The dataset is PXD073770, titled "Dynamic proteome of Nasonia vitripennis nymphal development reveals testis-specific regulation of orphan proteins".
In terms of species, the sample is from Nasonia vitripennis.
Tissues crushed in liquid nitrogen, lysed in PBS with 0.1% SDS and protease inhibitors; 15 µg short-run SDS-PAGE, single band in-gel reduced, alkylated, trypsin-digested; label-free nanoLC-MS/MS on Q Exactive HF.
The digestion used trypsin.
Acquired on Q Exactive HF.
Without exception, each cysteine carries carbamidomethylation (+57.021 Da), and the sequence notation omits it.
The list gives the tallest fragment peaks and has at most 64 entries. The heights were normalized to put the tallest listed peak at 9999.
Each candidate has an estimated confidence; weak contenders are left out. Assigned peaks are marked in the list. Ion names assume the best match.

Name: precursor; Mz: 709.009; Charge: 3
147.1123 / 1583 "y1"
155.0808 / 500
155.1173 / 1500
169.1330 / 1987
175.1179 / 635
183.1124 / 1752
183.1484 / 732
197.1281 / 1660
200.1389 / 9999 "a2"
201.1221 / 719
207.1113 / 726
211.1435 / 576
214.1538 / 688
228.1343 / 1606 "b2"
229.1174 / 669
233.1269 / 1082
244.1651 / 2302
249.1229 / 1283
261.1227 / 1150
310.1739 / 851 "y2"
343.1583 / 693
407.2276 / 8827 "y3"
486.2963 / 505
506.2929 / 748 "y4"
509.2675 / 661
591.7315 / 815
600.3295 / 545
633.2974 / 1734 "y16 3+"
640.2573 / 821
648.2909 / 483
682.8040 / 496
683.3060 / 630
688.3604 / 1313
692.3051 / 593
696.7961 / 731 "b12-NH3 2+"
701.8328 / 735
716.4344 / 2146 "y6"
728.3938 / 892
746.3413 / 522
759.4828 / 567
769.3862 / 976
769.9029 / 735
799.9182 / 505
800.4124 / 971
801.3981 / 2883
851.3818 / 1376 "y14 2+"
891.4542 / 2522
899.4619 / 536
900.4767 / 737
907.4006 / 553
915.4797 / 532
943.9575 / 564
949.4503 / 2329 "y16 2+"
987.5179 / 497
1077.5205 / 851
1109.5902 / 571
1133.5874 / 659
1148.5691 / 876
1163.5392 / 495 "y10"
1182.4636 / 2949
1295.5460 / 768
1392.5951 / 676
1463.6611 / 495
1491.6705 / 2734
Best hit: NIPVLQCHGDCDPIVPYK
ID confidence: strong, 90%
Formula: C93H145N25O28S2; Backbone bonds with an ion: 8 of 17; Source protein: palmitoyl-protein hydrolase (A0A7M7G4V1); Protein positions: 167-184; Precursor neutral mass: 2124.005 Da